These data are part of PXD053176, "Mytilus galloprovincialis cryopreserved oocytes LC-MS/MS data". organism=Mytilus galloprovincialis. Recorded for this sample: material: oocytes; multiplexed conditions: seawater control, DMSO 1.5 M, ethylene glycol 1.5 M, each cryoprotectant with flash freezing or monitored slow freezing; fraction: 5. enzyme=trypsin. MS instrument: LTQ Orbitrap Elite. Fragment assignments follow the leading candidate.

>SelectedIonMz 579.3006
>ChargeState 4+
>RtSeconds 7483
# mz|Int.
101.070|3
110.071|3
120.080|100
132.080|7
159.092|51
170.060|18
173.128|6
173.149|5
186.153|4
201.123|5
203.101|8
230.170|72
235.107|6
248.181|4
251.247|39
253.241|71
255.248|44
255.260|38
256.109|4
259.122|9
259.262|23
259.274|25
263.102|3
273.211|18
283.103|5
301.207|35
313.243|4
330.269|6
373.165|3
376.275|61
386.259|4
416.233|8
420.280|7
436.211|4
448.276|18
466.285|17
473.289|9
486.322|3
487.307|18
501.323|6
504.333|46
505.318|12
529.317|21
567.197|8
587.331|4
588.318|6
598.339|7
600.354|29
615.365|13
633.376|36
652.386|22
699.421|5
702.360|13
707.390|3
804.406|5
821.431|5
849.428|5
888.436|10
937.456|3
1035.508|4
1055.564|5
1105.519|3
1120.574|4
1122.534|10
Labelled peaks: y1 = 376.28, y2 = 504.33, y3 = 633.38, b5 = 888.44, b6 = 1035.51, b7 = 1122.53, y2-H2O = 486.32, y2-NH3 = 487.31, y3-H2O = 615.37, y8-NH3 2+ = 588.32, b5-NH3 2+ = 436.21, b7-NH3 = 1105.52, internal NDK(tmt) = 587.33, internal NDK(tmt)D = 702.36, internal K(tmt)DFS = 707.39, imm. Q = 101.07, imm. F = 120.08, imm. W = 159.09, tag ion = 230.17
Proposed peptides: {"WNDK(tmt)DFSIANNFEQK(tmt)": 0.90}
Monoisotopic mass: 2313.1795 Da; Precursor mass error: -2.7 ppm; Matched intensity: 44%; Bond coverage: 6 of 14; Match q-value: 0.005; Observed mass: 2313.173 Da; Order not fixed by the main ion series: W1-D5, I8-F12